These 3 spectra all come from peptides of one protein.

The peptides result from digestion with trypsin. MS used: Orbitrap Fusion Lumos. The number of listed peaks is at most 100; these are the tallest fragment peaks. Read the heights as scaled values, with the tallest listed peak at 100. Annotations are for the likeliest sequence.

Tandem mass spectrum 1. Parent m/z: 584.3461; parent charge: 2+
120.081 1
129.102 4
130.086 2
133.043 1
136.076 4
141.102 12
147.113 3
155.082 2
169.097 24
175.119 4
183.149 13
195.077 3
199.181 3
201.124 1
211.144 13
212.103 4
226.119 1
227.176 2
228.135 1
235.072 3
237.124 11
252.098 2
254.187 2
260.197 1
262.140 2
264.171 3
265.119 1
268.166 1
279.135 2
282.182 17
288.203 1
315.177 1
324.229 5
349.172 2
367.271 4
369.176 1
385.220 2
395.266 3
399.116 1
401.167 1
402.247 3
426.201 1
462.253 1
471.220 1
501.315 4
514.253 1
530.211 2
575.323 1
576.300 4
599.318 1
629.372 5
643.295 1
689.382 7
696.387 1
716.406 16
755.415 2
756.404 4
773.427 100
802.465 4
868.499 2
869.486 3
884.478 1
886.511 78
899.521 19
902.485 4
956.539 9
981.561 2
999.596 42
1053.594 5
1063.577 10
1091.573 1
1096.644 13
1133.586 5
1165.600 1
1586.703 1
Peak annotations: 773.43 -> y7; 886.51 -> y8; 999.60 -> y9; 169.10 -> b2; 282.18 -> b3; 716.41 -> y6; 183.15 -> PL-28 internal; 211.14 -> PL internal; 1096.64 -> y10; 141.10 -> a2; 629.37 -> y5; 324.23 -> PLL internal; 175.12 -> y1; 367.27 -> a4; 501.32 -> y4; 756.40 -> y7-17; 395.27 -> b4; 199.18 -> LL-28 internal; 264.17 -> b3-18; 402.25 -> y3; 869.49 -> y8-17; 755.42 -> y7-18; 868.50 -> y8-18; 385.22 -> y3-17; 227.18 -> LL internal; 254.19 -> a3; 288.20 -> y2; 228.14 -> QV internal
Best hit: APLLGSQVNLR (confidence 99%)
Probable second peptide in the scan: NPGPLLNLSDK, 2+, precursor 584.32. Ions: 147.11 -> y1; 212.10 -> b2; 262.14 -> y2; 349.17 -> y3; 462.25 -> y4; 576.30 -> y5; 689.38 -> y6; 802.47 -> y7; 899.52 -> y8; 956.54 -> y9; 1053.59 -> y10

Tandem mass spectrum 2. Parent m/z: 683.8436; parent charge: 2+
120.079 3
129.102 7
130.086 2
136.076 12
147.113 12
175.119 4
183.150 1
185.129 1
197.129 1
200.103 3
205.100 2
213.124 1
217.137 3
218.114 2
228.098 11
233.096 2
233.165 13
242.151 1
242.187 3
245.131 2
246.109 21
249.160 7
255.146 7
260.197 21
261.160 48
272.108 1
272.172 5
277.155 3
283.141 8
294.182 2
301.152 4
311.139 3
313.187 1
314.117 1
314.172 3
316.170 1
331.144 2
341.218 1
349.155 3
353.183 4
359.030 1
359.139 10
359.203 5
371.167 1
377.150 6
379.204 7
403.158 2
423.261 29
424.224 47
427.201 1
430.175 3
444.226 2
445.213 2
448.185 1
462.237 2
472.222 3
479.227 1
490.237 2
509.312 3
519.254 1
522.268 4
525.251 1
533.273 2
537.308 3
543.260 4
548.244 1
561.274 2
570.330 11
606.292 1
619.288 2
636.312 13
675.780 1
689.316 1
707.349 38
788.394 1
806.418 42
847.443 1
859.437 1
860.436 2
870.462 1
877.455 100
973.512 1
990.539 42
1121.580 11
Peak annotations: 877.46 -> y8; 806.42 -> y7; 990.54 -> y9; 707.35 -> y6; 246.11 -> b3; 636.31 -> y5; 136.08 -> immonium Y; 228.10 -> b3-18; 1121.58 -> y10; 359.14 -> b4-18; 255.15 -> y2-17; 377.15 -> b4; 272.17 -> y2; 359.20 -> y3; 543.26 -> b6-18; 522.27 -> y4; 175.12 -> y1; 349.16 -> a4; 217.14 -> MI-28 internal; 472.22 -> b5-18; 233.10 -> TM internal; 860.44 -> y8-17; 462.24 -> a5; 490.24 -> b5; 245.13 -> MI internal; 218.11 -> a3; 619.29 -> y5-17; 205.10 -> TM-28 internal; 561.27 -> b6; 533.27 -> a6; 973.51 -> y9-17; 859.44 -> y8-18; 185.13 -> IA internal; 316.17 -> MIA internal; 242.15 -> AVA internal
Best hit: SGTMIAVANYSPR (confidence 99%)

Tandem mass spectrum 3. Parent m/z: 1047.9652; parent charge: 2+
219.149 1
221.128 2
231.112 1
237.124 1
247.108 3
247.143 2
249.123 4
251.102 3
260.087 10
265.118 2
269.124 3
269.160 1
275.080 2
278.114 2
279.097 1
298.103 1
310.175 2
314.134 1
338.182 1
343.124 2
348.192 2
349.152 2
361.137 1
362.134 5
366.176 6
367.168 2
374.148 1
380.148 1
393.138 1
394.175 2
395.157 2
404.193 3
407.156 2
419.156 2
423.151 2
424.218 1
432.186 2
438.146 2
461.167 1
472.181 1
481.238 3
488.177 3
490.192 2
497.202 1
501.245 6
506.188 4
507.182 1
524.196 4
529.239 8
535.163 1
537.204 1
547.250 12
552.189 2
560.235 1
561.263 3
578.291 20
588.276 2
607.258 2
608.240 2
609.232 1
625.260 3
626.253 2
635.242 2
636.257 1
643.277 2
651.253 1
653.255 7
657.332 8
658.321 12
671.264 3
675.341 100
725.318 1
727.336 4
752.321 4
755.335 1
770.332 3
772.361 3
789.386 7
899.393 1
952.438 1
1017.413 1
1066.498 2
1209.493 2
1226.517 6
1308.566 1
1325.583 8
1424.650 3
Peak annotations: 675.34 -> y6; 578.29 -> y5; 658.32 -> y6-17; 260.09 -> b3; 1325.58 -> y11; 529.24 -> PPGNY internal; 653.26 -> b6-18; 789.39 -> y7; 1226.52 -> y10; 366.18 -> NPPG internal; 506.19 -> b5-18; 249.12 -> TF internal; 524.20 -> b5; 752.32 -> b7-18; 269.12 -> PGN internal; 772.36 -> y7-17; 481.24 -> y4; 247.11 -> YT-18 internal; 251.10 -> DY-28 internal; 770.33 -> b7; 671.26 -> b6; 561.26 -> y5-17; 1424.65 -> y12; 395.16 -> a4; 432.19 -> PGNY internal; 348.19 -> TFV internal; 221.13 -> TF-28 internal; 310.18 -> y2; 275.08 -> C[Carbamidomethyl]N internal; 265.12 -> YT internal; 1209.49 -> y10-17; 552.19 -> C[Carbamidomethyl]NYN internal; 278.11 -> NY internal; 247.14 -> FV internal; 1066.50 -> y9; 423.15 -> b4; 231.11 -> TF-18 internal; 374.15 -> VC[Carbamidomethyl]N internal; 237.12 -> YT-28 internal; 952.44 -> y8; 424.22 -> y3; 1308.57 -> y11-17; 219.15 -> FV-28 internal; 279.10 -> DY internal
Best hit: SGDYTFVVC[Carbamidomethyl]NYNPPGNYK (confidence 99%)

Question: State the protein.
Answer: SCP domain-containing protein (g.37231, A0A1B6GU91, Cuerna arida).

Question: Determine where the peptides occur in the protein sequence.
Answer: APLLGSQVNLR (130-140), SGDYTFVVCNYNPPGNYK (301-318), SGTMIAVANYSPR (471-483).

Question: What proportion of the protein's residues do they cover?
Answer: 42 out of 501 residues (8%).